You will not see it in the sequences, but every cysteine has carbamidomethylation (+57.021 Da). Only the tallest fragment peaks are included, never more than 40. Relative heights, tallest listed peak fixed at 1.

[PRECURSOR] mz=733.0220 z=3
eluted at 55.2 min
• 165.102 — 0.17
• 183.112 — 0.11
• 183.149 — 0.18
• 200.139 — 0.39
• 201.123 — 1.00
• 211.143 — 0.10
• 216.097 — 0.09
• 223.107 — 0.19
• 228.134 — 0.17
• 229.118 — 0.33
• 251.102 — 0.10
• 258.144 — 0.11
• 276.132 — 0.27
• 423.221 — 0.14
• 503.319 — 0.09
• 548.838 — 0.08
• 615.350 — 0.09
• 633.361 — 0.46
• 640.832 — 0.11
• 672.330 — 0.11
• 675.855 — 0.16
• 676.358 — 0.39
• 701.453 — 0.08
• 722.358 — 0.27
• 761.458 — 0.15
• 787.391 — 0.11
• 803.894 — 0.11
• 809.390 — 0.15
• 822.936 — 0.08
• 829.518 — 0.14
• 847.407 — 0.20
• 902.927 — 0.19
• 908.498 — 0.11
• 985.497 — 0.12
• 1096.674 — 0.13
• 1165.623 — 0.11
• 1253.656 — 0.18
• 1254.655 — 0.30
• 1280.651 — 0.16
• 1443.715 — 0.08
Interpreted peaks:
423.221 y3+ +FEK
633.361 y5+ +PL
761.458 y6+ +K
1165.623 y9+ +EQF
1280.651 y10+ +D
640.832 y10++
1443.715 y11+ +Y
722.358 y11++
803.894 y12++ +Y
847.407 y13++ +S
229.118 b2+ +DI
258.144 y2-H2O+
615.350 y5-H2O+
902.927 y14-NH3++
201.123 a2+
183.149 int. PL-CO
211.143 int. PL
216.097 int. QS
223.107 int. SY-CO
251.102 int. SY
276.132 int. FQ
Likeliest peptide: DIFQSYYDEQFKPLFEK (0.99)
Mods: none | Molecular formula: C105H145N21O31 | Calculated monoisotopic mass: 2196.0415 Da | Intensity explained: 59% | Cleavages seen: 9 of 16 | Protein match: isocitrate dehydrogenase (NADP(+)) (TGGT1_313140, S7W894) | Organism: Toxoplasma gondii | Neutral mass: 2196.044 Da

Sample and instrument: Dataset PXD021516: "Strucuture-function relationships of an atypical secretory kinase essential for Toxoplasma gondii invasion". Species sampled: Toxoplasma gondii GT1. Peptides were produced with trypsin as the protease. MS instrument: Q Exactive Plus.